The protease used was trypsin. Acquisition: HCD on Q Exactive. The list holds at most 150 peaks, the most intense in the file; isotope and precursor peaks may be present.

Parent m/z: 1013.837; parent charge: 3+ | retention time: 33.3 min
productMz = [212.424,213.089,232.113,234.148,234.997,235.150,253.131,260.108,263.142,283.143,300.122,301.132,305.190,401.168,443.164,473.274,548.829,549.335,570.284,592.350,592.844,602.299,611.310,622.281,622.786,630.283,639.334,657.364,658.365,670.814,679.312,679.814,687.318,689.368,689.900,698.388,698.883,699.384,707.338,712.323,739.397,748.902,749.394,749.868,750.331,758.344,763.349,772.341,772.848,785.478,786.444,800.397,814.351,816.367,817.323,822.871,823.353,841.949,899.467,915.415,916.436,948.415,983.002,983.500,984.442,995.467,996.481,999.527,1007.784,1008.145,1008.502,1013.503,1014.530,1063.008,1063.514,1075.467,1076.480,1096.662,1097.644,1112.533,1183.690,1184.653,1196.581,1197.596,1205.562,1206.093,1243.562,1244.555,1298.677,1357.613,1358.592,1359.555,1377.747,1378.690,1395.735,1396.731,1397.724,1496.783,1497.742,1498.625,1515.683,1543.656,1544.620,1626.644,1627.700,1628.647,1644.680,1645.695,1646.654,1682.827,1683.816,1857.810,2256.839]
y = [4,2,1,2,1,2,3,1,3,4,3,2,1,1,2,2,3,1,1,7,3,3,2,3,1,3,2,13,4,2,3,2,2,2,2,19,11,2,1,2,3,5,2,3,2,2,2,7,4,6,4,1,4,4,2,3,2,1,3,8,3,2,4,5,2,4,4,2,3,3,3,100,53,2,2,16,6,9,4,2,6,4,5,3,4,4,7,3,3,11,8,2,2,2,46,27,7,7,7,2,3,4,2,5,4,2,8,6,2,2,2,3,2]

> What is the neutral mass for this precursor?
3038.489 Da, which is the difference m/z − 1.00728 multiplied by 3.

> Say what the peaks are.
y2+ +SK (234.148); y3+ +A (305.190); y5+ +PA (473.274); y7+ +PS (657.364); y11+ (1096.662); y11++ (548.829); y12+ +S (1183.690); y12++ (592.350); y13+ +D (1298.677); y14+ +P (1395.735); y14++ (698.388); y15+ +T (1496.783); y15++ (748.902); y16++ +W (841.949); y19++ +PAN (983.002); y20++ +C[+57.0215] (1063.008); b2+ +YV (263.142); b5+ +ETH (630.283); b6+ +G (687.318); b7+ +E (816.367); b8+ +V (915.415); b9+ +C[+57.0215] (1075.467); b11+ +PA (1243.562); b11++ (622.281); b12+ +N (1357.613); b12++ (679.312); b13+ +W (1543.656); b13++ (772.341); b14+ +T (1644.680); b14++ (822.871); y7-H2O+ (639.334); y14-H2O+ (1377.747); y14-H2O++ (689.368); y23-H2O++ (1196.581); b13-H2O++ (763.349); b14-NH3+ (1627.700); b14-NH3++ (814.351); a5+ (602.299); a13+ (1515.683); precursor-NH3+++ (1008.145); PD internal (213.089); VC[+57.0215]-CO internal (232.113); VC[+57.0215] internal (260.108); PAN internal (283.143); PDS internal (300.122); NW internal (301.132); TPDS internal (401.168); PDSPTI internal (611.310); y11++ M+1 (549.335); b11++ M+1 (622.786); y7+ M+1 (658.365); b12++ M+1 (679.814); b13++ M+1 (772.848); y19++ M+1 (983.500); y20++ M+1 (1063.514); b11+ M+1 (1244.555); y14+ M+1 (1396.731); y14+ M+2 (1397.724); b14+ M+1 (1645.695)

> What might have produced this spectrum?
YVETHGEVC[+57.0215]PANWTPDSPTIKPSPAASK [near certain, 99%]

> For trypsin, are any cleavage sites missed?
None present.